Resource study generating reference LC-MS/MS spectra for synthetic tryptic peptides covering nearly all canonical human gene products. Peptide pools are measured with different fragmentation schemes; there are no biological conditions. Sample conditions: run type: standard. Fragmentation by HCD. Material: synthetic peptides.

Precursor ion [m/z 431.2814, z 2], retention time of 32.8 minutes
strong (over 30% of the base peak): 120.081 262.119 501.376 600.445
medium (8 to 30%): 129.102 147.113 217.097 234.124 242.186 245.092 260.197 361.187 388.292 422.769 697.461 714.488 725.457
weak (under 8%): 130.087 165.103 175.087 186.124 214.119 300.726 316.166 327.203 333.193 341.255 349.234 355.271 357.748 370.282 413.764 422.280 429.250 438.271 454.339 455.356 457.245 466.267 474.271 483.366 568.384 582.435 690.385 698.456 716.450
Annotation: 120.081 is immonium F, 129.102 is y1-H2O, 130.087 is y1-NH3, 147.113 is y1, 186.124 is int. NV-CO, 214.119 is int. NV, 234.124 is a2, 242.186 is y2-H2O, 245.092 is b2-NH3, 260.197 is y2, 262.119 is b2, 300.726 is y5 2+, 327.203 is int. NVL, 333.193 is a3, 341.255 is int. VLK, 349.234 is y6-NH3 2+, 355.271 is int. LKI, 357.748 is y6 2+, 361.187 is b3, 370.282 is y3-H2O, 388.292 is y3, 422.280 is prec-H2O 2+, 422.769 is prec-NH3 2+, 454.339 is int. VLKI, 457.245 is b4-NH3, 474.271 is b4, 483.366 is y4-H2O, 501.376 is y4, 600.445 is y5, 697.461 is y6-NH3, 714.488 is y6
Assignment: FNVLKIK (confidence 0.99)
Modified residues: none
Theoretical neutral mass: 860.5484 Da
Precursor mass error: -0.1 ppm
Bond coverage: 6 of 6